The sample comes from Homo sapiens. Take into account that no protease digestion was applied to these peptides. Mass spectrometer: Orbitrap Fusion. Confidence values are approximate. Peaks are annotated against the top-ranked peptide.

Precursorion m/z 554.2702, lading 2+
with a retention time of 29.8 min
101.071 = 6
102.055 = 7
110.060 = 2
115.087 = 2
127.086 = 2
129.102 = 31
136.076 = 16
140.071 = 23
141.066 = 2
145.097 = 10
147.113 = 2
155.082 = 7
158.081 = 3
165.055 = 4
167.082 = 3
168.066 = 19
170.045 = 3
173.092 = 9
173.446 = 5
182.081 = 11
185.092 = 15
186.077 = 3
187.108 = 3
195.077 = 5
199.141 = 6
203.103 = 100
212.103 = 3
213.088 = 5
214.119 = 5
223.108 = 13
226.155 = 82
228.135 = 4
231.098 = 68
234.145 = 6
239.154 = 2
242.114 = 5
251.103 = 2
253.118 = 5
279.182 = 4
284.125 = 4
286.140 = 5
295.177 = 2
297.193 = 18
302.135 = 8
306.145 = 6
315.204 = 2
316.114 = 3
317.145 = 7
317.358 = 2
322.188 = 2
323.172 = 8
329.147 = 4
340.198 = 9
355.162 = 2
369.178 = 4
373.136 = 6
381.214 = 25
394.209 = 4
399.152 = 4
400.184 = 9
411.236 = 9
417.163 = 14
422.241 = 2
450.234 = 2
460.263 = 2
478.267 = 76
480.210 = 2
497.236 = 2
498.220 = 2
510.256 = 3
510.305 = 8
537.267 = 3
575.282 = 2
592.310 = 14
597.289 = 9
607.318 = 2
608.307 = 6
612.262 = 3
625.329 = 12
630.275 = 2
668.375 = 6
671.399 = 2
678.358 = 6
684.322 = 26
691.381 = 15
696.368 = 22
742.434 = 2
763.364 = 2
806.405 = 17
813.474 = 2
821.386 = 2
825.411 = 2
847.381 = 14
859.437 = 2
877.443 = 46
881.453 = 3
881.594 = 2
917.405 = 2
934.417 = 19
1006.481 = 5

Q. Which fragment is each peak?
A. 102.055 -> E immonium | 136.076 -> Y immonium | 182.081 -> y1 | 203.103 -> a2 | 212.103 -> int. NP | 213.088 -> b2-H2O | 214.119 -> int. VN | 226.155 -> int. PK | 231.098 -> b2 | 253.118 -> y2 | 284.125 -> b3-H2O | 286.140 -> int. ADV | 297.193 -> int. PKA | 302.135 -> b3 | 316.114 -> int. EAD | 329.147 -> int. DVN | 340.198 -> int. NPK | 381.214 -> y3 | 399.152 -> b4-H2O | 400.184 -> int. ADVN | 411.236 -> int. NPKA | 417.163 -> b4 | 478.267 -> y4 | 498.220 -> b5-H2O | 575.282 -> y5-NH3 | 592.310 -> y5 | 612.262 -> b6-H2O | 630.275 -> b6 | 691.381 -> y6 | 806.405 -> y7 | 859.437 -> y8-H2O | 877.443 -> y8 | 1006.481 -> y9

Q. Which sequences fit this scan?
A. TEADVNPKAY (prob. 99%)
Another precursor seems to contribute: ATSYSSEFSK, charge 2, m/z 553.76; its peaks: 147.113 -> y1 | 173.092 -> b2 | 234.145 -> y2 | 510.256 -> y4 | 597.289 -> y5 | 684.322 -> y6 | 847.381 -> y7 | 934.417 -> y8